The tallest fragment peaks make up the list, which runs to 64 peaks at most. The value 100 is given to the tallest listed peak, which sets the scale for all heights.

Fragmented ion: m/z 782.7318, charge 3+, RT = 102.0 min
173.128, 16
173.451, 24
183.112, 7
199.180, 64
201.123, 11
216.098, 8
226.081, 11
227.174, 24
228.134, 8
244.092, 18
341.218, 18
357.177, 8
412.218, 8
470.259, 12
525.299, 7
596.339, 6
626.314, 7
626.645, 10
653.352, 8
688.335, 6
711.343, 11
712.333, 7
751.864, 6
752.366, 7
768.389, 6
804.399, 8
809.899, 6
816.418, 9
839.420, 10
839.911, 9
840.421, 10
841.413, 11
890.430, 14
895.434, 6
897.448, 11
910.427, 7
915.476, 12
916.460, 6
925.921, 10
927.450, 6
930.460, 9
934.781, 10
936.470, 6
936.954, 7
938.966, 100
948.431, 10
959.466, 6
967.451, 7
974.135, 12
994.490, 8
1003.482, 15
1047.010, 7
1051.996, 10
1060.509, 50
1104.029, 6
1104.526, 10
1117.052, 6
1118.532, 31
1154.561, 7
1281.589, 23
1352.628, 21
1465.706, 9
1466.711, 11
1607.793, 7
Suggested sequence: IINEPTAAALAYGLDNEK[+58.0055]EQK
Estimated probability: 65%
Neutral mass: 2345.174 Da
Marked peaks: [(938.966, "y17 2+"), (199.180, "a2"), (1060.509, "y19 2+"), (1118.532, "y9"), (227.174, "b2"), (1281.589, "y10"), (1352.628, "y11"), (244.092, "int. NE"), (341.218, "b3"), (1003.482, "y18 2+"), (890.430, "y16 2+"), (470.259, "b4"), (226.081, "int. NE-H2O"), (1466.711, "y12 M+1"), (1051.996, "y19-NH3 2+"), (948.431, "y7"), (1465.706, "y12"), (839.911, "y15 2+"), (930.460, "y17-NH3 2+"), (994.490, "y18-H2O 2+"), (228.134, "int. IN"), (216.098, "int. NE-CO"), (804.399, "y14 2+"), (412.218, "int. PTAAA"), (357.177, "int. INE"), (525.299, "int. PTAAAL"), (1607.793, "y14"), (1117.052, "y20 2+")]

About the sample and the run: Sample details: material: cell lysate; treatment: vehicle (DMSO); time: 4 h. Proteolytic enzyme: trypsin. The experiment used Orbitrap Fusion as its mass spectrometer.